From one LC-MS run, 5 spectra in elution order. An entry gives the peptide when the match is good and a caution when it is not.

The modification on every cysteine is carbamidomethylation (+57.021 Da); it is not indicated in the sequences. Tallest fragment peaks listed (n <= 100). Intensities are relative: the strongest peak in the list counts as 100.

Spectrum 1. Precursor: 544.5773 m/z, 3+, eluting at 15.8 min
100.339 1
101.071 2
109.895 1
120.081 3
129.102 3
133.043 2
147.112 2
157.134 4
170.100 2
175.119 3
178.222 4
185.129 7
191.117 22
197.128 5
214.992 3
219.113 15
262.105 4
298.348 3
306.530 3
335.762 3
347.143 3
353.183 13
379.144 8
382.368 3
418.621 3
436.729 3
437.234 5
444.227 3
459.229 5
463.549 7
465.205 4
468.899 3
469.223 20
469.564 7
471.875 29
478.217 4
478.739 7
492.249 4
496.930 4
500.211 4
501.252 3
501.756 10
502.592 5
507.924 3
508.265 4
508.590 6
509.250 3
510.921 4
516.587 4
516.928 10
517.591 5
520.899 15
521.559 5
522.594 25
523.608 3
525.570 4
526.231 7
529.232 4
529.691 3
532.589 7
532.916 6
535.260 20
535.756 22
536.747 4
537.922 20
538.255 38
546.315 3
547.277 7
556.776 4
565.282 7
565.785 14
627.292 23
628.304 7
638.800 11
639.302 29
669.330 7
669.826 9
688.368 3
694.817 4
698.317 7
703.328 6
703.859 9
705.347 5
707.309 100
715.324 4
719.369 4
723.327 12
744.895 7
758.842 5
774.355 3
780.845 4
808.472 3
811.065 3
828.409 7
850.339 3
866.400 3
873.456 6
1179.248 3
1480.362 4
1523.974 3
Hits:
1) AFCCSSHLTQHQR (confidence 99%)
What each peak is:
| m/z | ion |
|---|---|
| 707.31 | y11++ |
| 471.88 | y11+++ |
| 627.29 | y10++ |
| 191.12 | a2 |
| 520.90 | y12+++ |
| 219.11 | b2 |
| 379.14 | b3 |
| 547.28 | y9++ |
| 780.85 | y12++ |
| 175.12 | y1 |
| 120.08 | immonium F |
| 133.04 | immonium C(cam) |
| 101.07 | immonium Q |

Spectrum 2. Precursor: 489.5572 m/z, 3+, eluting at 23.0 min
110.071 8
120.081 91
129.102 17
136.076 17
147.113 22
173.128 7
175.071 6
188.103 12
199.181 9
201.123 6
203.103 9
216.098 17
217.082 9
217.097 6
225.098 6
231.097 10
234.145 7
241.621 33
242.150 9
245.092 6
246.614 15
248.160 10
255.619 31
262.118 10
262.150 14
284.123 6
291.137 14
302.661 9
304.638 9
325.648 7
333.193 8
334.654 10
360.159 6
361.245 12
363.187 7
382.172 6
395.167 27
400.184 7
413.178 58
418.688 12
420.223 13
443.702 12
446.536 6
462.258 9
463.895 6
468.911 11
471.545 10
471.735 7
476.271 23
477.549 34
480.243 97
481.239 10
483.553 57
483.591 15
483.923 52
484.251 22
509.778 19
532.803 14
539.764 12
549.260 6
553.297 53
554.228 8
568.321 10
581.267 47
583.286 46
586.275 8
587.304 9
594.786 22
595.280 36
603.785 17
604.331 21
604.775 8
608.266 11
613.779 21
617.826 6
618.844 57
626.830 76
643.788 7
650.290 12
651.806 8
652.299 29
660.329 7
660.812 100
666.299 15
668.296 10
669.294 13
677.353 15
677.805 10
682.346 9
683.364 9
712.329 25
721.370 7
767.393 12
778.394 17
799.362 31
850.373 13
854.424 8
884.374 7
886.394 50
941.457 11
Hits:
1) HSTSPASSEYSWK (confidence 99%)
What each peak is:
| m/z | ion |
|---|---|
| 413.18 | b4 |
| 483.55 | p-H2O+++ |
| 886.39 | y7 |
| 581.27 | b6 |
| 583.29 | y4 |
| 255.62 | b5++ |
| 799.36 | y6 |
| 395.17 | b4-H2O |
| 712.33 | y5 |
| 147.11 | y1 |
| 129.10 | y1-H2O |
| 136.08 | immonium Y |
| 246.61 | b5-H2O++ |
| 291.14 | b6++ |
| 420.22 | y3 |
| 650.29 | b7-H2O |
| 443.70 | y7++ |
| 668.30 | b7 |
| 334.65 | b7++ |
| 110.07 | immonium H |
| 333.19 | y2 |
| 325.65 | b7-H2O++ |
| 884.37 | b9 |
| 400.18 | y6++ |
| 225.10 | b2 |

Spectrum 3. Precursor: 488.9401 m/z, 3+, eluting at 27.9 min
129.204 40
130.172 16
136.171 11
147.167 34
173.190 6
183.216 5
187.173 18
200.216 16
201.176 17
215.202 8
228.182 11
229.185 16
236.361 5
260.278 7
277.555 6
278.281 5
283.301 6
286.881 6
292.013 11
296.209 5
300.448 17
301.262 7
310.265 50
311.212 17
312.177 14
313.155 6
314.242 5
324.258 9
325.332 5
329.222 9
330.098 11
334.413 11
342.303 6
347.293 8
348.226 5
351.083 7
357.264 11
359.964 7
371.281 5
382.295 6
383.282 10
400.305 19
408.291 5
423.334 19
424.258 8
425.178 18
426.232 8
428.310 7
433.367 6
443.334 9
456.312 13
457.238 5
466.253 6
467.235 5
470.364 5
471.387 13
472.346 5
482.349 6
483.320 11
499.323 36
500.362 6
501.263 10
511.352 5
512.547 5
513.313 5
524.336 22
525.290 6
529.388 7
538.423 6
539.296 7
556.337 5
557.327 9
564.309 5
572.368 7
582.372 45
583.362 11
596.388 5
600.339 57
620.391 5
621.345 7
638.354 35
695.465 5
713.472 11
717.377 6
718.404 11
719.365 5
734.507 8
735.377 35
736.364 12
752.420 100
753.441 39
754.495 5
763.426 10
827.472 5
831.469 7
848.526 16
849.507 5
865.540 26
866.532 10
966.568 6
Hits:
1) AKAEVTLNNTIYK (confidence 60%)
2) anything else (confidence 40%)
What each peak is:
| m/z | ion |
|---|---|
| 600.34 | b6 |
| 638.35 | y5 |
| 735.38 | y6-NH3 |
| 827.47 | b8 |

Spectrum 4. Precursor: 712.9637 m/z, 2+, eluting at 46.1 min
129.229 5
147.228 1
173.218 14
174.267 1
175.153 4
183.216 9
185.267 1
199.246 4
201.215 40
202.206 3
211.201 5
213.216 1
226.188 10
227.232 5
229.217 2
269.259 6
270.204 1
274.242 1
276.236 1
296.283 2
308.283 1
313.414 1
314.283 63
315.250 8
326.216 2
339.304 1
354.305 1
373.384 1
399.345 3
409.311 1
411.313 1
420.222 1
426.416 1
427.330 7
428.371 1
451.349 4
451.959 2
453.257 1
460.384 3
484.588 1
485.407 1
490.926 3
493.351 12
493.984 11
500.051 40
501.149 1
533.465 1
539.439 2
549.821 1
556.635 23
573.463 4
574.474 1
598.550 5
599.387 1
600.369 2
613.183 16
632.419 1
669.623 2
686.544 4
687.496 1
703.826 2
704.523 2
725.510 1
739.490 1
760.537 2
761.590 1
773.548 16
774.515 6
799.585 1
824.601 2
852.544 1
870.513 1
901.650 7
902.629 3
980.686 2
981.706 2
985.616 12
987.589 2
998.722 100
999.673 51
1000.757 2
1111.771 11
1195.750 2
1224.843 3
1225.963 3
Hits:
1) SIILPKSLISVVR (confidence 60%)
2) anything else (confidence 40%)
What each peak is:
| m/z | ion |
|---|---|
| 852.54 | b8 |

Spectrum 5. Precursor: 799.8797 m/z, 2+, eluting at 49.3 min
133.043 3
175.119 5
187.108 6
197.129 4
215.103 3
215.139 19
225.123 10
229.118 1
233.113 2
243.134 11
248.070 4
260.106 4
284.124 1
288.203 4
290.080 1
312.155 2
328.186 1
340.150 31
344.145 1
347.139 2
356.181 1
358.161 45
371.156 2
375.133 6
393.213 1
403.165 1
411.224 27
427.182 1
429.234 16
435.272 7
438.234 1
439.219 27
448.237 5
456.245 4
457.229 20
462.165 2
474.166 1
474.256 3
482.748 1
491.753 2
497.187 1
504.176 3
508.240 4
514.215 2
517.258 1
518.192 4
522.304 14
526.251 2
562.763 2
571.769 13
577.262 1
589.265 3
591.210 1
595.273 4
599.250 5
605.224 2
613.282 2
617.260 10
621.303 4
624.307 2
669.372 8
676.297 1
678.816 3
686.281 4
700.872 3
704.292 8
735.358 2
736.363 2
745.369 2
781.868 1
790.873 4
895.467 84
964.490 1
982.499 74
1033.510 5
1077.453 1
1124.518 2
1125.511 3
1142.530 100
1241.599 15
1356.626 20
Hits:
1) ELDVCSPEFSFLR (confidence 99%)
What each peak is:
| m/z | ion |
|---|---|
| 1142.53 | y9 |
| 895.47 | y7 |
| 982.50 | y8 |
| 358.16 | b3 |
| 340.15 | b3-H2O |
| 439.22 | b4-H2O |
| 457.23 | b4 |
| 1356.63 | y11 |
| 215.14 | a2 |
| 429.23 | a4 |
| 1241.60 | y10 |
| 522.30 | y4 |
| 571.77 | y9++ |
| 243.13 | b2 |
| 225.12 | b2-H2O |
| 617.26 | b5 |
| 669.37 | y5 |
| 704.29 | b6 |
| 435.27 | y3 |
| 187.11 | internal-DV-CO |
| 375.13 | internal-DVC |
| 599.25 | b5-H2O |
| 175.12 | y1 |
| 448.24 | y7++ |
| 621.30 | y10++ |
| 288.20 | y2 |
| 686.28 | b6-H2O |
| 248.07 | internal-CS |
| 260.11 | internal-VC |
| 790.87 | p-H2O++ |
| 678.82 | y11++ |
| 215.10 | internal-DV |
| 133.04 | immonium C(cam) |
| 589.27 | a5 |
| 1125.51 | y9-NH3 |
| 562.76 | y9-H2O++ |
| 347.14 | internal-VCS |
| 462.17 | internal-DVCS |
| 1124.52 | y9-H2O |
| 491.75 | y8++ |
| 735.36 | y12++ |
| 482.75 | y8-H2O++ |
| 676.30 | a6 |
| 229.12 | internal-LD |
| 474.17 | internal-CSPE |
| 1077.45 | b9 |
| 964.49 | y8-H2O |
| 328.19 | internal-LDV |

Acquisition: Experimental condition: run type: standard. The method of fragmentation was HCD. Sample: chemically synthesised peptides.